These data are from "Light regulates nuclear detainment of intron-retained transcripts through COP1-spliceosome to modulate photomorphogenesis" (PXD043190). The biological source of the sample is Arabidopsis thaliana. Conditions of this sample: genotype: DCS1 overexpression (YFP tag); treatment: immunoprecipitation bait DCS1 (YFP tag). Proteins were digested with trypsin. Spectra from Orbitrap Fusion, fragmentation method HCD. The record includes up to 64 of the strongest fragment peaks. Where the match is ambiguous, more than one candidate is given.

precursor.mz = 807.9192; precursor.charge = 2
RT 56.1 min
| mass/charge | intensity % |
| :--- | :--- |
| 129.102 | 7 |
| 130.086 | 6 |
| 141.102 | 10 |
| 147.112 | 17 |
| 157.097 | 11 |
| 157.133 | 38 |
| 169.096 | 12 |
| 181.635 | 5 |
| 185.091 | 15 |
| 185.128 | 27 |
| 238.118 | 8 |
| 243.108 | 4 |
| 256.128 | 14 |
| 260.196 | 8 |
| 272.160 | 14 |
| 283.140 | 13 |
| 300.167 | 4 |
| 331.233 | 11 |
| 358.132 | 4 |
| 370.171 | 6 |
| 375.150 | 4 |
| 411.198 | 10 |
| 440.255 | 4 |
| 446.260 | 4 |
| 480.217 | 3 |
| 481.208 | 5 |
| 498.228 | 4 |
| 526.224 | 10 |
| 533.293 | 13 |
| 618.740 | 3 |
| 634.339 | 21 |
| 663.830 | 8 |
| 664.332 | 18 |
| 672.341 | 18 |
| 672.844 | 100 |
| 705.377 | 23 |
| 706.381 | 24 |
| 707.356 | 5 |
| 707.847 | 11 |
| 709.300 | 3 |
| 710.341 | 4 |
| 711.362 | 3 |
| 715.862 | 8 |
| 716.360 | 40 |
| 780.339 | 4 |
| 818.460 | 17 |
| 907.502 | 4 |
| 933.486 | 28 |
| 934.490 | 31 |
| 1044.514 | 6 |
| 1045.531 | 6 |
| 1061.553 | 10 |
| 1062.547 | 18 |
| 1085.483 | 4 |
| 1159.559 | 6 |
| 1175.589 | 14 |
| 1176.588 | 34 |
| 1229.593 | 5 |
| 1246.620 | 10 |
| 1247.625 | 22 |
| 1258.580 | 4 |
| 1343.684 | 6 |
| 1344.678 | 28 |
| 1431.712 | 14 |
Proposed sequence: AISPANQDIATSDAIK (50%); or AISPANQDLATSDAIK (50%)
I/L variants: identical fragment masses.
Measured neutral mass: 1613.824 Da
Matched peaks, taking the likeliest candidate: [(129.102, "y1-H2O"), (130.086, "y1-NH3"), (141.102, "internal PA-CO"), (147.112, "y1"), (157.097, "internal SP-CO"), (157.133, "a2"), (169.096, "internal PA"), (185.091, "internal SP"), (185.128, "b2"), (238.118, "internal SPA-H2O"), (243.108, "internal NQ"), (256.128, "internal SPA"), (260.196, "y2"), (272.160, "b3"), (283.140, "internal PAN"), (331.233, "y3"), (358.132, "internal NQD"), (370.171, "internal SPAN"), (375.150, "internal ATSD"), (411.198, "internal PANQ"), (440.255, "b5"), (446.260, "y4"), (526.224, "internal PANQD"), (533.293, "y5"), (634.339, "y6"), (663.830, "y13-NH3++"), (664.332, "b7-H2O"), (672.341, "y13++"), (705.377, "y7"), (715.862, "y14++"), (818.460, "y8"), (933.486, "y9"), (934.490, "y9 M+1"), (1044.514, "y10-NH3"), (1061.553, "y10"), (1175.589, "y11"), (1229.593, "y12-NH3"), (1246.620, "y12"), (1343.684, "y13")]